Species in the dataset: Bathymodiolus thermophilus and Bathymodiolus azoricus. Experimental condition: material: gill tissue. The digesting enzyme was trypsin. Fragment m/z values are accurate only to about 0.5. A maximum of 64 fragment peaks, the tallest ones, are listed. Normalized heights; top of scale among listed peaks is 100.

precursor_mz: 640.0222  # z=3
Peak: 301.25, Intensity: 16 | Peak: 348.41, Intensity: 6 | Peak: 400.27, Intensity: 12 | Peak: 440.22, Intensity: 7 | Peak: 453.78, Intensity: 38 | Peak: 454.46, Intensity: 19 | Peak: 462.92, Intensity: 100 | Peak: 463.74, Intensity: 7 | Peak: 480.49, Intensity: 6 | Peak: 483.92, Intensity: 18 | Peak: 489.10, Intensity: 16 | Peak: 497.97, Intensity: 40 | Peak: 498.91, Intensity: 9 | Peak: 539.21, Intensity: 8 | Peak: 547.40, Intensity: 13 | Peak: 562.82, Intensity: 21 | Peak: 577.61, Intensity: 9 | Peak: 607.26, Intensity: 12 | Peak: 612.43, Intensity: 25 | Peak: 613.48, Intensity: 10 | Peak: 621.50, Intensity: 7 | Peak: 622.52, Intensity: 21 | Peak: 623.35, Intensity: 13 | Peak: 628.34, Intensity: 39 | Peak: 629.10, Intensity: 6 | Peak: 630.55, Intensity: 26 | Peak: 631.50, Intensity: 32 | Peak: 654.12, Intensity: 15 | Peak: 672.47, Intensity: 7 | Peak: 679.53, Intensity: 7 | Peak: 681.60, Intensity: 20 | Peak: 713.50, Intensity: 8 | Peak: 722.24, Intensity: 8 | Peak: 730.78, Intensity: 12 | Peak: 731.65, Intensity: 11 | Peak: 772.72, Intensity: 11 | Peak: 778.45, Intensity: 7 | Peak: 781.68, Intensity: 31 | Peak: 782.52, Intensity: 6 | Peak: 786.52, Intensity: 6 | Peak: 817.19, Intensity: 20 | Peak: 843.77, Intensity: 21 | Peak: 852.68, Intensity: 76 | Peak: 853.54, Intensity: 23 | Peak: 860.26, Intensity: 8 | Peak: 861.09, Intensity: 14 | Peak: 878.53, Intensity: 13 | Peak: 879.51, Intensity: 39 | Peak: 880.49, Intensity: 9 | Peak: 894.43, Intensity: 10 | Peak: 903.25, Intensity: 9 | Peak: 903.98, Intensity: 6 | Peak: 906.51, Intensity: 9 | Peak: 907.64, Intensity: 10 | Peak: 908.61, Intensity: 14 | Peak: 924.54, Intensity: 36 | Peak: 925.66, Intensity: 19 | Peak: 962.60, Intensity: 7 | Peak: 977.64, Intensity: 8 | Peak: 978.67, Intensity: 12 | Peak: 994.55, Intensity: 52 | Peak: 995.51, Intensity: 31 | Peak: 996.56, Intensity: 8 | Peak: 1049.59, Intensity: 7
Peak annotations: y5 (612.43), y6 +T (713.50), y8 +PN (924.54), y12 2+ (681.60), y13 2+ +V (730.78), y14 2+ +T (781.68), y15 2+ +A (817.19), y16 2+ +A (852.68), y17 2+ +T (903.25), b10 (994.55), b10 2+ (497.97), b13 2+ +PNT (654.12), y12-H2O 2+ (672.47), b5-H2O (440.22), y8-H2O or b9-NH3 (906.51), y5 isotope (613.48), y8 isotope (925.66)
Sequence: LTAATVTHQAPNTPNIIR
Confidence: confident
Molecular formula: C83H140N26O26
Calculated monoisotopic mass: 1917.0432 Da
Share of listed intensity explained: 35%
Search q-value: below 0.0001
Neutral mass: 1917.045 Da
Residues the ladder does not order: T7-A10, P11-N12, P14-R18